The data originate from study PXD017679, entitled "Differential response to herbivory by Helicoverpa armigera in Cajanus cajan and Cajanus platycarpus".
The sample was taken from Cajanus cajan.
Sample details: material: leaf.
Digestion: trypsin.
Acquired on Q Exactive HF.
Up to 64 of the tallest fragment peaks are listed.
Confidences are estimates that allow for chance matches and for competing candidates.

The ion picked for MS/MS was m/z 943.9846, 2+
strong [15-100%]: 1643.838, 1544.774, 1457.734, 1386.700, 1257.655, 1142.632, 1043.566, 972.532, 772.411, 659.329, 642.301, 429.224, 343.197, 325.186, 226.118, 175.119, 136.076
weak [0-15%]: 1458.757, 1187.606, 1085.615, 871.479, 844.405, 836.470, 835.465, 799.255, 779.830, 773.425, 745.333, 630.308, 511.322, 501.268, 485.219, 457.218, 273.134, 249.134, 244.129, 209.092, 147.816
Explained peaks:
m/z 175.119: y1
m/z 659.329: y5
m/z 772.411: y6
m/z 871.479: y7
m/z 972.532: y8
m/z 1043.566: y9
m/z 1386.700: y12
m/z 1457.734: y13
m/z 1544.774: y14
m/z 1643.838: y15
m/z 244.129: b2
m/z 343.197: b3
m/z 501.268: b5
m/z 844.405: b8
m/z 642.301: y5-NH3
m/z 226.118: b2-H2O
m/z 325.186: b3-H2O
m/z 485.219: int IPNC[+57.0215]
Top hit: DKVSADDIATVIPNC[+57.0215]LR
P(correct): 0.99
Other contenders: none
Monoisotopic mass: 1885.9568 Da; Cleavages seen: 10 of 16; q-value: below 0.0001; Protein's organism: Cajanus cajan; Neutral mass: 1885.955 Da; Order not shown by the fragments: D1-K2, D6-I8, P13-L16